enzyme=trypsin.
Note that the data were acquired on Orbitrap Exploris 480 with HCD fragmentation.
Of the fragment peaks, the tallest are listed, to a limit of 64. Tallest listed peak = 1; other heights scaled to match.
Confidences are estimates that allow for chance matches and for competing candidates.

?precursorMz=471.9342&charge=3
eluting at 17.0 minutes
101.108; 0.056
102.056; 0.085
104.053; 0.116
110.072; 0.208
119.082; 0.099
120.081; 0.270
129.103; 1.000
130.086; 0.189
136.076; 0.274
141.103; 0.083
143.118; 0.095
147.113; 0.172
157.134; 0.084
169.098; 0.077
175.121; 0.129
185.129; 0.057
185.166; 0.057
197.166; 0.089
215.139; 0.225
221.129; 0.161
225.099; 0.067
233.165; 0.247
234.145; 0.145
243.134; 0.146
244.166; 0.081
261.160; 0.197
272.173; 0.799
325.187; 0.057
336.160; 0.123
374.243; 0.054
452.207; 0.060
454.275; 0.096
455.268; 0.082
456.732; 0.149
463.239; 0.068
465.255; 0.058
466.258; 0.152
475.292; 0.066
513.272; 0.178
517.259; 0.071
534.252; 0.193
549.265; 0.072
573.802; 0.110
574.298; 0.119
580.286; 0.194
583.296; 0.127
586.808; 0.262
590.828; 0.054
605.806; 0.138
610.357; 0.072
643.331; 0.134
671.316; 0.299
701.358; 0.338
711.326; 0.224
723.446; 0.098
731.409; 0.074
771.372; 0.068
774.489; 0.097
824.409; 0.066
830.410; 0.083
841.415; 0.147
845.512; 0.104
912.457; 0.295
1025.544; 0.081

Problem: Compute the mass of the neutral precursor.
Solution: 1412.781 Da. Working: subtract the proton mass 1.00728 from the m/z, then multiply by 3.

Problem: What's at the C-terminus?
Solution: Lysine [K].

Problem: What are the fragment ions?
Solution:
147.113 y1
234.145 y2
534.252 y5
671.316 y6
336.160 y6 2+
841.415 y8
912.457 y9
456.732 y9 2+
1025.544 y10
513.272 y10 2+
586.808 y11 2+
590.828 b11 2+
129.103 y1-H2O
130.086 y1-NH3
101.108 a1
466.258 p-NH3 3+
374.243 internal-LFL
102.056 imm(E)
110.072 imm(H)
120.081 imm(F)

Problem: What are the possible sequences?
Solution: {"KLFLAGIHGNESK": 0.99}

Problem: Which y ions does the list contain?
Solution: y1, y2, y5, y6, y8, y9, y10 and y11.

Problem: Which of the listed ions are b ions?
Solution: b11.

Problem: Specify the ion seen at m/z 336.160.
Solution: m/z 336.160 is y6 2+: the last 6 residues (HGNESK), charge 2+.